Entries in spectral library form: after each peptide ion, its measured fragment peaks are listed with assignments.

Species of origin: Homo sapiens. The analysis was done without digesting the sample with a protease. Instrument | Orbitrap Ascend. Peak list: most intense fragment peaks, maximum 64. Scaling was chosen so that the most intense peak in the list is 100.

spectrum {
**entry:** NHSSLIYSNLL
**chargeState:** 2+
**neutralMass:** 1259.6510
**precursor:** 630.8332
Ion m/z,RA %,Annotation
120.081,1,
133.086,2,
136.076,8,immonium Y
187.108,1,
200.140,1,
202.083,2,
235.083,1,b2-17
245.186,3,y2
252.109,4,b2
270.145,2,
305.158,2,
339.142,1,b3
347.137,1,int(YSN-18)
349.183,1,
365.146,2,int(YSN)
383.230,1,
392.295,15,
393.211,3,
408.206,2,b7(2+)
410.305,11,
428.316,3,
433.209,1,
437.237,2,
445.316,2,
450.235,1,
451.722,1,b8(2+)
463.325,2,
464.337,11,
481.262,1,
499.739,2,b9-18(2+)
511.261,1,a5
521.248,4,b5-18
539.257,7,b5
556.773,1,b10-17(2+)
559.357,18,
576.358,2,
577.367,35,
592.297,1,y5-17
595.379,14,
603.313,2,
609.317,1,
612.378,4,
613.389,15,
624.348,1,a6
634.334,1,b6-18
635.315,1,b6-17
652.342,21,b6
721.362,1,
793.419,1,
815.407,10,b7
884.428,6,b8-18
891.644,5,
902.438,5,b8
979.530,4,
981.450,1,
998.474,11,b9-18
1016.480,21,b9
1023.557,3,
1067.584,4,
1111.613,3,
1127.579,1,
1129.567,7,b10
1259.653,100,
}
Probability correct: 0.99

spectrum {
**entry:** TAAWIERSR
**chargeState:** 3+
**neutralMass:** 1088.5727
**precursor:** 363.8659
Ion m/z,RA %,Annotation
110.071,14,
115.087,3,
120.081,24,
127.087,4,
129.102,7,
130.050,4,
132.102,16,
136.076,12,
139.098,4,
145.097,19,a2
167.082,6,
173.092,4,b2
173.129,4,
175.119,12,y1
183.113,5,
185.081,4,
199.072,7,
209.630,4,y3(2+)
213.087,4,
215.140,3,
217.082,5,
223.155,3,
230.129,4,
233.150,5,
239.149,3,
242.643,4,
251.150,9,
258.123,6,
272.173,11,
294.167,19,
299.128,6,
313.125,29,
317.176,7,
329.161,5,int(AAW)
330.693,5,y5(2+)
346.139,5,
390.210,4,
402.212,7,
413.241,4,
416.273,4,
420.194,4,
441.236,30,
484.278,5,
512.273,34,
530.270,10,y4-17
553.274,10,
613.321,12,
641.315,47,
643.352,11,y5-17
660.379,4,y5
666.358,16,
700.354,10,
705.486,6,
710.338,44,
727.330,55,
728.348,16,
733.483,22,
812.403,10,
829.396,21,
846.459,27,y6
857.392,24,
917.495,100,y7
970.630,14,
988.534,48,y8
}
Probability correct: 0.99

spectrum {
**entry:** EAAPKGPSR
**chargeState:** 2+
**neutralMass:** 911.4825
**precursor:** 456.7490
Ion m/z,RA %,Annotation
110.071,2,
129.102,9,
138.805,1,
143.374,2,
152.224,2,
155.082,3,int(GP)
159.077,2,
167.627,2,
169.098,4,int(AP)
173.092,7,a2
175.119,3,y1
183.077,4,b2-18
185.165,2,
189.898,2,
200.140,2,
201.087,5,b2
212.933,2,
226.120,3,
226.155,9,int(PK)
254.114,2,b3-18
258.145,16,
272.664,3,y5(2+)
277.849,2,
359.204,3,y3
378.207,3,
392.227,6,y8(2+)
403.151,2,
406.717,3,
407.770,3,
416.226,26,y4
480.555,2,
488.227,2,
544.321,6,y5
641.373,100,y6
684.368,4,
701.441,7,
712.414,29,y7
755.411,3,
840.437,6,
894.479,71,
912.490,91,prec
}
Probability correct: 0.99

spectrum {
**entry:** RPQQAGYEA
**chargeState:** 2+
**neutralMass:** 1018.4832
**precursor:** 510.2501
Ion m/z,RA %,Annotation
116.070,4,
120.081,2,
129.103,7,
135.034,5,
136.076,36,immonium Y
143.082,3,
150.059,4,
155.082,4,
159.113,4,
171.113,3,
175.119,5,
183.077,4,
187.108,11,
193.098,7,
201.087,37,y2-18
201.124,6,
213.086,3,
237.091,3,
254.161,7,b2
293.114,8,int(YE)
311.135,5,
319.673,7,b6(2+)
319.736,3,
354.680,4,
360.238,5,
382.214,4,
387.206,6,
401.203,9,b7(2+)
410.229,7,
426.247,4,
461.765,12,
478.749,23,
482.284,4,
492.222,3,
501.737,26,prec-17(2+)
553.325,5,a5
581.316,27,b5
638.337,82,b6
707.353,18,
709.349,7,
773.405,38,a7
784.374,5,b7-17
801.401,100,b7
902.448,6,a8
930.444,34,b8
}
Probability correct: 0.99